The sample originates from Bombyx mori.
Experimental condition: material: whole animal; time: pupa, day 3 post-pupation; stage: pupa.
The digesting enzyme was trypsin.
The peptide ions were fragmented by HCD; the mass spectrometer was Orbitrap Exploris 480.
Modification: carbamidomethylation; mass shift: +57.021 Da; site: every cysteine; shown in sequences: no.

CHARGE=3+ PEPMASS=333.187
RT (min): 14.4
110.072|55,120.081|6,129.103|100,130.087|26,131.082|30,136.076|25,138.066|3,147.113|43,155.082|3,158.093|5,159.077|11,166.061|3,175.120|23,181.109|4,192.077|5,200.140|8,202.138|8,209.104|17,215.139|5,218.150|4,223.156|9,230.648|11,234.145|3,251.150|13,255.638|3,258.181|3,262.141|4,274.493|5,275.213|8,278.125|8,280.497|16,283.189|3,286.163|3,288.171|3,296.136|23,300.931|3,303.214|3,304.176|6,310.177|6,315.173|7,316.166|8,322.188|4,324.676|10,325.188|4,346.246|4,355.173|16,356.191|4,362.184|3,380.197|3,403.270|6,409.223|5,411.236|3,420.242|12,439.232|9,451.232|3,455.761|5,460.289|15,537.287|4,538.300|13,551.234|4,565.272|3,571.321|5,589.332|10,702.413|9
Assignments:
mz,ion
147.113,y1+
346.246,y3+
403.270,y4+
202.138,y4++
460.289,y5+
230.648,y5++
589.332,y6+
702.413,y7+
420.242,y8++
280.497,y8+++
455.761,y9++
304.176,y9+++
159.077,b2+
296.136,b3+
409.223,b4+
129.103,y1-H2O+
130.087,y1-NH3+
258.181,y2-NH3+
571.321,y6-H2O+
286.163,y6-H2O++
411.236,y8-H2O++
278.125,b3-H2O+
131.082,a2+
181.109,int(AH-CO)
200.140,int(AK)
209.104,int(AH)
223.156,int(HL-CO)
251.150,int(HL)
322.188,int(AHL)
362.184,int(HLE-H2O)
380.197,int(HLE)
451.232,int(AHLE)
110.072,imm H
Sequences that fit: {"SAHLEGGAKK": 0.99}
Matched intensity: 70%
Bonds covered: 8 of 9
Order taken from the database: A8-K9